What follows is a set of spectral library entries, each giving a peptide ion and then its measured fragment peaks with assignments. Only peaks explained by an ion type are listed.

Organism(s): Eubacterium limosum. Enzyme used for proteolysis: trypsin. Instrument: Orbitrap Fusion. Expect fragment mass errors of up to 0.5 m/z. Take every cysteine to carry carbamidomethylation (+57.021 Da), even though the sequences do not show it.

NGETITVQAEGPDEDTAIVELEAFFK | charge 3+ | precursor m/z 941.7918
	441.19;26 <y3>
	512.25;31 <y4>
	515.21;19 <b5>
	641.29;35 <y5>
	697.30;28 <b7-H2O>
	715.25;18 <b7>
	754.42;17 <y6>
	829.59;23 <b16++>
	843.51;19 <b8>
	856.07;38 <b17-H2O++>
	883.41;40 <y7>
	884.45;20 <y7 isotope>
	891.00;69 <y16++>
	914.44;16 <b9>
	921.53;50 <b18++>
	971.08;35 <b19++>
	982.44;70 <y8>
	983.52;32 <y8 isotope>
	991.09;42 <y18++>
	1035.69;33 <b20++>
	1043.42;45 <b10>
	1044.38;26 <b10 isotope>
	1055.09;100 <y19++>
	1092.18;24 <b21++>
	1095.57;33 <y9>
	1155.19;49 <y21++>
	1166.57;18 <y10>
	1192.21;56 <b23++>
	1265.70;34 <b24++>
Reliability: 99%

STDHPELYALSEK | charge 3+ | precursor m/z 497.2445
	355.81;9 <y6++>
	363.20;7 <y3>
	472.33;10 <b8++>
	476.25;11 <y4>
	491.46;100 <precursor-H2O+++>
	510.16;5 <a5>
	525.44;13 <y9++>
	547.26;15 <y5>
	548.35;4 <y5 isotope>
	651.58;48 <y11++>
	710.28;10 <y6>
	780.31;7 <b7>
	781.31;4 <b7 isotope>
Reliability: 99%